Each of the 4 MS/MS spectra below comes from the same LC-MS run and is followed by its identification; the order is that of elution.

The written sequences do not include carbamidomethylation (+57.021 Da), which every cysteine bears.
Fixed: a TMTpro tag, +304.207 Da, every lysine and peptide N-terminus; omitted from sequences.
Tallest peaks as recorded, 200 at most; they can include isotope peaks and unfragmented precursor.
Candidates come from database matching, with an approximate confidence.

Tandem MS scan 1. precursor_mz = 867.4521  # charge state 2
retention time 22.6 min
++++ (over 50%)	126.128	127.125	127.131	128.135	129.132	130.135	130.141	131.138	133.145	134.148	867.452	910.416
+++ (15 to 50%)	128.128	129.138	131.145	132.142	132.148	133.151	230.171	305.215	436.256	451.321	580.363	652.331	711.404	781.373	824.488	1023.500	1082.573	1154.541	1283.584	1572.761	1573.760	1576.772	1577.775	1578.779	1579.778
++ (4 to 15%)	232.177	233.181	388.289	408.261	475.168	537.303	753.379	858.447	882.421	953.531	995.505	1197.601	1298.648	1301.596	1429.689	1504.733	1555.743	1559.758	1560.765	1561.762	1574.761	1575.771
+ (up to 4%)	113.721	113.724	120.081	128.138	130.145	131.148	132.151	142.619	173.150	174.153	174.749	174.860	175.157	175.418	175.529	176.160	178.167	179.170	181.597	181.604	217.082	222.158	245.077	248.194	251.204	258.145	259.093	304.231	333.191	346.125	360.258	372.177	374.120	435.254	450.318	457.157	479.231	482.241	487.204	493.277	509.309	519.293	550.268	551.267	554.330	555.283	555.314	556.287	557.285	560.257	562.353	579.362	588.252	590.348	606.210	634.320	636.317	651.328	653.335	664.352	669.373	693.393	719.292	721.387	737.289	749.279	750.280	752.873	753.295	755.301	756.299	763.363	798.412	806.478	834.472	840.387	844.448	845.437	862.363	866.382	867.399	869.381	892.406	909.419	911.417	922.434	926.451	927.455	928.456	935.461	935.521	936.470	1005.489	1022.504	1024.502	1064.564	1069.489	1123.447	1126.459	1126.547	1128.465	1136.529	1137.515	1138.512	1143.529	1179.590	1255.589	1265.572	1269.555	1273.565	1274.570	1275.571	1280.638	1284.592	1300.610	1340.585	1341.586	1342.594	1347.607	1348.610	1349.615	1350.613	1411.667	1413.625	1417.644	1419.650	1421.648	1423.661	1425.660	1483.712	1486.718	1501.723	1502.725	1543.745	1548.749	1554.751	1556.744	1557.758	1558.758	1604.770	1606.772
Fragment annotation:
reporter ion	126.128
reporter ion	127.125
reporter ion	127.131
reporter ion	128.128
reporter ion	128.135
reporter ion	128.138
reporter ion	129.132
reporter ion	129.138
reporter ion	130.135
reporter ion	130.141
reporter ion	130.145
reporter ion	131.138
reporter ion	131.145
reporter ion	131.148
reporter ion	132.142
reporter ion	132.148
reporter ion	132.151
reporter ion	133.145
reporter ion	133.151
reporter ion	134.148
int(TD)	217.082
int(DE)	245.077
int(EE)	259.093
cleaved tag	305.215
int(TDE)	346.125
int(EEI)	372.177
int(DEE)	374.120
a1+	408.261
b1+	436.256
y1+	451.321
int(TDEE)	475.168
int(DEEI)	487.204
a2+	509.309
b2-H2O+	519.293
b2+	537.303
y2-H2O+	562.353
y2+	580.363
b3-H2O+	634.320
b3+	652.331
b3+ M+1	653.335
y3-H2O+	693.393
y3+	711.404
a4+	753.379
b4-H2O+	763.363
b4+	781.373
y4-H2O+	806.478
y4+	824.488
precursor-H2O++	858.447
precursor++	867.452
a5+	882.421
b5-H2O+	892.406
b5+	910.416
b5+ M+1	911.417
y5-H2O+	935.521
y5+	953.531
a6+	995.505
b6-H2O+	1005.489
b6+	1023.500
b6+ M+1	1024.502
y6-H2O+	1064.564
y6+	1082.573
a7+	1126.547
b7-H2O+	1136.529
b7+	1154.541
y7-H2O+	1179.590
y7+	1197.601
a8+	1255.589
b8-H2O+	1265.572
y8-H2O+	1280.638
b8+	1283.584
b8+ M+1	1284.592
y8+	1298.648
Proposed sequence: MTDEEIMEK
Reliability: 99%
Other candidates: nothing close
Formula: C61[13C]14H126N12[15N]4O25S2; Mass error: +1.4 ppm; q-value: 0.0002

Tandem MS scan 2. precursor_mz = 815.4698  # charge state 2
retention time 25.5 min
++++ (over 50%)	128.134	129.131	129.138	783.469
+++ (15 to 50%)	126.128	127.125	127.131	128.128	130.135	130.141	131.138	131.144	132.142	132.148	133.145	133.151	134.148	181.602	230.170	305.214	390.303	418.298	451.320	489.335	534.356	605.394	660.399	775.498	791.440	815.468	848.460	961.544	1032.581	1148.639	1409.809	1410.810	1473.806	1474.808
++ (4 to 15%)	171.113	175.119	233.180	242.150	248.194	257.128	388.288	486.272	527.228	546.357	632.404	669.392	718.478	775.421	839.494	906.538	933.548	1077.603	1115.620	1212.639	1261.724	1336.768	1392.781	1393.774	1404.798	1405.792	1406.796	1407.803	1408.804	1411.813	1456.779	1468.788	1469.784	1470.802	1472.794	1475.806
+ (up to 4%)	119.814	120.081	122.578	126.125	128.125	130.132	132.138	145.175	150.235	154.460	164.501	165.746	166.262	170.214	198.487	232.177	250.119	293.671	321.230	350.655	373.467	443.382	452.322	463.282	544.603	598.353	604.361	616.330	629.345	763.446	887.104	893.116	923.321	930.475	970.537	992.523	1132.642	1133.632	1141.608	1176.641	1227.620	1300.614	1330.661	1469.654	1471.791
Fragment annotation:
reporter ion	126.125
reporter ion	126.128
reporter ion	127.125
reporter ion	127.131
reporter ion	128.125
reporter ion	128.128
reporter ion	128.134
reporter ion	129.131
reporter ion	129.138
reporter ion	130.132
reporter ion	130.135
reporter ion	130.141
reporter ion	131.138
reporter ion	131.144
reporter ion	132.138
reporter ion	132.142
reporter ion	132.148
reporter ion	133.145
reporter ion	133.151
reporter ion	134.148
int(GLA)	242.150
cleaved tag	305.214
a1+	390.303
b1+	418.298
y1+	451.320
y1+ M+1	452.322
b2+	489.335
y2-CH4SO+	534.356
b3+	546.357
y2+	598.353
y3-CH4SO+	605.394
a4+	632.404
b4+	660.399
y3+	669.392
y4-CH4SO+	718.478
a5+	763.446
y5-CH4SO+	775.498
precursor-CH4SO++	783.469
b5+	791.440
precursor++	815.468
y5+	839.494
b6+	848.460
y6-CH4SO+	906.538
a7+	933.548
b7+	961.544
y6+	970.537
b8+	1032.581
y8-CH4SO+	1077.603
b9-CH4SO+	1115.620
y8+	1141.608
y9-CH4SO+	1148.639
y9+	1212.639
Proposed sequence: IAGNMGLAM(ox)K
Reliability: 99%
Other candidates: nothing close
Formula: C58[13C]14H126N14[15N]4O19S2; Mass error: +0.7 ppm; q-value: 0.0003

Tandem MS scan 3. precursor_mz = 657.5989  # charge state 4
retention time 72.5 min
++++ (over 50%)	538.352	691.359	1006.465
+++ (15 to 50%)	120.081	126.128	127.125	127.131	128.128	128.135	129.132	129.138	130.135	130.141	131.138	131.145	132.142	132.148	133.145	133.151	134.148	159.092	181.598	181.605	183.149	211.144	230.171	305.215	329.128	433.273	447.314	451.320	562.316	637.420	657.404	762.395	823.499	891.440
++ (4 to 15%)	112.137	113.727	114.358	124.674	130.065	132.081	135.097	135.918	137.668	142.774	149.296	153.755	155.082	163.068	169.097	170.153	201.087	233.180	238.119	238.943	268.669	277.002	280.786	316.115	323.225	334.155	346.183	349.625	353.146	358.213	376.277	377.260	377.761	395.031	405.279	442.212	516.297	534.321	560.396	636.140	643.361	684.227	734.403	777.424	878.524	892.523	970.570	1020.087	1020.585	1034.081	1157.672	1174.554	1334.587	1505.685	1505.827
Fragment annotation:
F immonium	120.081
reporter ion	126.128
reporter ion	127.125
reporter ion	127.131
reporter ion	128.128
reporter ion	128.135
reporter ion	129.132
reporter ion	129.138
reporter ion	130.135
reporter ion	130.141
reporter ion	131.138
reporter ion	131.145
reporter ion	132.142
reporter ion	132.148
reporter ion	133.145
reporter ion	133.151
reporter ion	134.148
W immonium	159.092
int(PA)	169.097
int(IP-CO)	183.149
int(EA)	201.087
int(IP)	211.144
cleaved tag	305.215
int(AED)	316.115
int(PAC)	329.128
int(FW)	334.155
int(PIF)	358.213
a1+	405.279
b1+	433.273
int(PACI)	442.212
y1+	451.320
a2+	534.321
y2+	538.352
b2+	562.316
y3+	637.420
int(PIFWV)	643.361
b3+	691.359
a4+	734.403
b4+	762.395
y4+	823.499
b5+	891.440
y5+	970.570
b6+	1006.465
b8+	1174.554
b9+	1334.587
Proposed sequence: QEEAEDPACIPIFWVSK
Reliability: 99%
Other candidates: nothing close
Formula: C107[13C]14H185N23[15N]4O35S; Mass error: +2.5 ppm; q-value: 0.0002

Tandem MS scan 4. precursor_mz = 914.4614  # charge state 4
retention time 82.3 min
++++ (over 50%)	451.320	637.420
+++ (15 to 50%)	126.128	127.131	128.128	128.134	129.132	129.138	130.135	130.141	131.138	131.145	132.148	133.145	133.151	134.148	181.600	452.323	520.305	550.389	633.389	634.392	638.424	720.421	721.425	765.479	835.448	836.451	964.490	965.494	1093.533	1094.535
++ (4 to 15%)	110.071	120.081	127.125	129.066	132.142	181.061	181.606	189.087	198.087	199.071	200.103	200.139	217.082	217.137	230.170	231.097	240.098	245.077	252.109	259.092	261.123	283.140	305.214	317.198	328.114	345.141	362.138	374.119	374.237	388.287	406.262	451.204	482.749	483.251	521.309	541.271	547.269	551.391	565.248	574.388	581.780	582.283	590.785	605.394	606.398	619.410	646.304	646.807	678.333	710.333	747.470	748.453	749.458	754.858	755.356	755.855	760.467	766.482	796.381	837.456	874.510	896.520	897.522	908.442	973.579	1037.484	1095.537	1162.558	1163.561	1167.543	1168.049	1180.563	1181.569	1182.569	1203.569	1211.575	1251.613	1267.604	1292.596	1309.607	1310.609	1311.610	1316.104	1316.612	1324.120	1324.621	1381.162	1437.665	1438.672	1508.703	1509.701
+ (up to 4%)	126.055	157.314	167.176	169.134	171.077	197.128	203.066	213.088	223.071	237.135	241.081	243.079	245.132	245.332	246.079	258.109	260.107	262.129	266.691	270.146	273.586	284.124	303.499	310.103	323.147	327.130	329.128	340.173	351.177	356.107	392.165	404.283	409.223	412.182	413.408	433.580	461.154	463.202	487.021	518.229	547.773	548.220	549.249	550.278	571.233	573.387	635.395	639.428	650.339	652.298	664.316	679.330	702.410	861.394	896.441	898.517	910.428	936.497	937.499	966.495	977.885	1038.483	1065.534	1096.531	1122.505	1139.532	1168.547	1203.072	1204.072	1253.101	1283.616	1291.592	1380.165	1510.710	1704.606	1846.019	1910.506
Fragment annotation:
H immonium	110.071
reporter ion	126.128
reporter ion	127.125
reporter ion	127.131
reporter ion	128.128
reporter ion	128.134
reporter ion	129.132
reporter ion	129.138
reporter ion	130.135
reporter ion	130.141
reporter ion	131.138
reporter ion	131.145
reporter ion	132.142
reporter ion	132.148
reporter ion	133.145
reporter ion	133.151
reporter ion	134.148
int(ES-CO)	189.087
int(ES-H2O)	199.071
int(QA)	200.103
int(SD)	203.066
int(TE-H2O)	213.088
int(ES)	217.082
int(ML-CO)	217.137
int(TE)	231.097
int(VH)	237.135
int(EQ-H2O)	240.098
int(EE-H2O)	241.081
int(DE)	245.077
int(ML)	245.132
int(DE) M+1	246.079
int(HN)	252.109
int(EQ)	258.109
int(EE)	259.092
int(MQ)	260.107
cleaved tag	305.214
int(HNA)	323.147
int(SEQ-H2O)	327.130
int(SEQ)	345.141
int(VHN)	351.177
int(DEE-H2O)	356.107
int(TEM)	362.138
int(DEE)	374.119
y4-H2O++	374.237
b1+	406.262
int(HNAQ)	451.204
y1+	451.320
y1+ M+1	452.323
int(SDEE)	461.154
b2+	520.305
b2+ M+1	521.309
y2+	550.389
y2+ M+1	551.391
a3+	605.394
a3+ M+1	606.398
y3-H2O+	619.410
b3+	633.389
b3+ M+1	634.392
b3+ M+2	635.395
y3+	637.420
y3+ M+1	638.424
y3+ M+2	639.428
b4-H2O+	702.410
b4+	720.421
b4+ M+1	721.425
y4-H2O+	747.470
y4-NH3+	748.453
y4-NH3+ M+1	749.458
y4+	765.479
y4+ M+1	766.482
b5+	835.448
b5+ M+1	836.451
b5+ M+2	837.456
y5+	896.520
y5+ M+1	897.522
y5+ M+2	898.517
a6+	936.497
a6+ M+1	937.499
b6+	964.490
b6+ M+1	965.494
b6+ M+2	966.495
a7+	1065.534
b7+	1093.533
b7+ M+1	1094.535
b7+ M+2	1095.537
b7+ M+3	1096.531
b8-H2O+	1162.558
b8-H2O+ M+1	1163.561
b8+	1180.563
b8+ M+1	1181.569
b8+ M+2	1182.569
b9-H2O+	1291.592
b9-H2O+ M+1	1292.596
b9+	1309.607
b9+ M+1	1310.609
b9+ M+2	1311.610
b22++	1380.165
b10+	1437.665
b10+ M+1	1438.672
b11+	1508.703
b24++	1509.701
Proposed sequence: TNISDEESEQATEMLVHNAQNLMQSVK
Reliability: 99%
Other candidates: nothing close
Formula: C140[13C]14H254N38[15N]4O55S2; Mass error: +0.1 ppm; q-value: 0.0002

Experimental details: The sample derives from Mus musculus. Recorded for this sample: multiplex: pooled TMTpro-16plex channels of mixed experimental conditions. Protease used: trypsin. Acquisition: HCD on Orbitrap Eclipse.